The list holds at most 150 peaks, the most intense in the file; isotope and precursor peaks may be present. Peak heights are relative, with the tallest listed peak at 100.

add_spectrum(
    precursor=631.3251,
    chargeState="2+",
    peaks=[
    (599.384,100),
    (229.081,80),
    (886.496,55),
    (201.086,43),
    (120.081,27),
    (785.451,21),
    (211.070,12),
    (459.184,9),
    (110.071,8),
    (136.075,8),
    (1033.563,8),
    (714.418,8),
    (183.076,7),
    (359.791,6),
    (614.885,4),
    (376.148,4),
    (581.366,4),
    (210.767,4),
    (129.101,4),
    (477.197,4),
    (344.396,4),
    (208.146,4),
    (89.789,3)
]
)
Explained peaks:
599.38: y5+
714.42: y6+
785.45: y7+
886.50: y8+
1033.56: y9+
229.08: b2+
376.15: b3+
477.20: b4+
211.07: b2-H2O+
459.18: b4-H2O+
201.09: a2+
120.08: imm(F)
Hits:
#1 [Acetyl]-DAFTADPTLLR | fair
Measured neutral mass: 1260.636 Da

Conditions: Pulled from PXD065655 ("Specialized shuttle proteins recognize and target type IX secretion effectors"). Organism(s): Flavobacterium johnsoniae. Conditions of this sample: strain: CJ1827 (streptomycin-resistant derivative of ATCC 17061); material: cell lysate; medium: Casitone Yeast Extract (CYE); extract: anti-GFP co-immunoprecipitation after DSSO cross-linking. Proteins were cut into peptides with trypsin. Recorded on Q Exactive Plus. Charge deconvolution was applied to those fragments whose charge was readable.